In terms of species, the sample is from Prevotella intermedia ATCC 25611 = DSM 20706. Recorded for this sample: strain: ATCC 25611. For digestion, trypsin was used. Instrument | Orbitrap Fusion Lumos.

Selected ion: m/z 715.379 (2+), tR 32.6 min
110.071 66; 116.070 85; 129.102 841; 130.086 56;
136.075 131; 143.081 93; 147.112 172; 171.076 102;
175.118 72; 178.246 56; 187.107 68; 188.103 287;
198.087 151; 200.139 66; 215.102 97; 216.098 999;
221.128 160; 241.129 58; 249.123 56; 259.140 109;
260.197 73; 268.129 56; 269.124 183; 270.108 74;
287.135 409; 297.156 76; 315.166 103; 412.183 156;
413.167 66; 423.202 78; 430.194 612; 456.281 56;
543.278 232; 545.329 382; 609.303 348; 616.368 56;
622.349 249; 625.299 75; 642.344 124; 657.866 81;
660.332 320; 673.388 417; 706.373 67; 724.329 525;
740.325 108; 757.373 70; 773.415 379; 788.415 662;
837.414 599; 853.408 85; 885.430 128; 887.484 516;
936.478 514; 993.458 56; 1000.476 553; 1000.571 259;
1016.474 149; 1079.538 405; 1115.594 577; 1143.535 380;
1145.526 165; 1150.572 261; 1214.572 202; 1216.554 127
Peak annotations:
y(1)-H2O	129.10
y(8)	788.42
b(4)	430.19
y(11)	1115.59
y(9)	887.48
y(7)	673.39
y(5)	545.33
y(10)	1000.57
y(12)²⁺	622.35
b(5)	543.28
y(1)	147.11
b(4)-H2O	412.18
b(9)	885.43
b(6)	642.34
b(3)	315.17
y(13)²⁺	657.87
b(3)-H2O	297.16
y(2)	260.20
b(7)	757.37
p-H2O²⁺	706.37
b(4)-NH3	413.17
y(1)-NH3	130.09
y(6)	616.37
KDLV internal	456.28
Potential peptides: {"DAKDLVDGAPSTIK": 0.99}
Calculated mass: 1428.7460 Da
Cleavages seen: 11 of 13
Protein's organism: Prevotella intermedia
Neutral mass: 1428.743 Da
Stretches of unproven order: P10-T12